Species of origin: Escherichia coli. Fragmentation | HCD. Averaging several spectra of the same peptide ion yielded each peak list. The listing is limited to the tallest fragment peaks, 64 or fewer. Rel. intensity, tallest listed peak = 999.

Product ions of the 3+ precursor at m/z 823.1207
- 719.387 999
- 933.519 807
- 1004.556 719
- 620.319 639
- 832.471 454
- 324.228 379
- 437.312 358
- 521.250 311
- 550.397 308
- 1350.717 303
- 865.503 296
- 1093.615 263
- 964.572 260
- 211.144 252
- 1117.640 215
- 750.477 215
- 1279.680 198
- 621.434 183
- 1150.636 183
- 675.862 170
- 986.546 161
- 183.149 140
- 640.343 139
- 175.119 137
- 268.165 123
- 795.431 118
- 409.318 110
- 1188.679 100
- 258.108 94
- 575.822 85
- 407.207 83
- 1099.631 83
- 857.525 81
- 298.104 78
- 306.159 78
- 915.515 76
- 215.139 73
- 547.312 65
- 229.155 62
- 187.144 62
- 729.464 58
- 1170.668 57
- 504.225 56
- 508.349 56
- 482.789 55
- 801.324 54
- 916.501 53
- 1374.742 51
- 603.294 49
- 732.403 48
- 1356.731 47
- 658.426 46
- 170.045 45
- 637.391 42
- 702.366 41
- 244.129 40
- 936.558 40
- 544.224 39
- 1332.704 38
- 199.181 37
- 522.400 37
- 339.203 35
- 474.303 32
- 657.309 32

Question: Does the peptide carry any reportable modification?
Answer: No.

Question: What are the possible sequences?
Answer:
  PLLIIAEDVEGEALATLVVNTMR, probability 99%

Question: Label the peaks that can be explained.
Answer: [(175.119, "y1+"), (183.149, "a2+"), (187.144, "internal-TL-CO"), (211.144, "b2+"), (215.139, "internal-TL"), (258.108, "internal-GEA"), (306.159, "y2+"), (324.228, "b3+"), (407.207, "y3+"), (409.318, "a4+"), (437.312, "b4+"), (504.225, "y4-NH3+"), (521.250, "y4+"), (522.400, "a5+"), (550.397, "b5+"), (603.294, "y5-NH3+"), (620.319, "y5+"), (621.434, "b6+"), (702.366, "y6-NH3+"), (719.387, "y6+"), (750.477, "b7+"), (832.471, "y7+"), (865.503, "b8+"), (915.515, "y8-H2O+"), (916.501, "y8-NH3+"), (933.519, "y8+"), (964.572, "b9+"), (986.546, "y9-H2O+"), (1004.556, "y9+"), (1093.615, "b10+"), (1099.631, "y10-H2O+"), (1117.640, "y10+"), (1150.636, "b11+"), (1170.668, "y11-H2O+"), (1188.679, "y11+"), (1279.680, "b12+"), (1332.704, "b13-H2O+"), (1350.717, "b13+"), (1356.731, "y13-H2O+"), (1374.742, "y13+")]

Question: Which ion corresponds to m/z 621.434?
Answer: It is b6+ at m/z 621.434: the first 6 residues (PLLIIA), charge 1+.

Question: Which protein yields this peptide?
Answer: Chaperonin GroEL (groEL, P0A6F5), residues 246 to 268.

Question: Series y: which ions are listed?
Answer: y1, y2, y3, y4, y5, y6, y7, y8, y9, y10, y11 and y13.